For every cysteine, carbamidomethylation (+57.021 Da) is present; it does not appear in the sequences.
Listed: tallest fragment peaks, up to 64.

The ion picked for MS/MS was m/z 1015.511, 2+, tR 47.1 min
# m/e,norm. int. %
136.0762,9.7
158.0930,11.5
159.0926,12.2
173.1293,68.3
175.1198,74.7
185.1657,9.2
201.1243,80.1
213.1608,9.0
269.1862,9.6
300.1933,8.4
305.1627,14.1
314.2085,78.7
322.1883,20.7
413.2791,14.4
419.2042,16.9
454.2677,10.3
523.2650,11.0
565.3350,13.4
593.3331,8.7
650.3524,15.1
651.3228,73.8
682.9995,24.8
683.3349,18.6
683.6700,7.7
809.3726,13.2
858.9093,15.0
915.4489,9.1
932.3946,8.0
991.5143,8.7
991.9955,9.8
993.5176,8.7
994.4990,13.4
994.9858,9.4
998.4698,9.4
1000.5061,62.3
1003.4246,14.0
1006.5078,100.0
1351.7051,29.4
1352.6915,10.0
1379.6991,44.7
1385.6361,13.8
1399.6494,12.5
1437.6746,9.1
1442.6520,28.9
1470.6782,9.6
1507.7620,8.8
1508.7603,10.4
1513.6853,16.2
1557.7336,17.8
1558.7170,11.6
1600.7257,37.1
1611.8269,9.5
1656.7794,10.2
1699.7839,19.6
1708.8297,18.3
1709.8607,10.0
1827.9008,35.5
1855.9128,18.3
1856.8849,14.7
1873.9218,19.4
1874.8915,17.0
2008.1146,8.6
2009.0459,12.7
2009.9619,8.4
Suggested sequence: no peptide assigned

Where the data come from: The analysed material came from Homo sapiens. Sample details: material: lens fiber cells; extract: urea-insoluble fraction. The digestion used trypsin. Fragmentation by HCD; spectra measured on Q Exactive.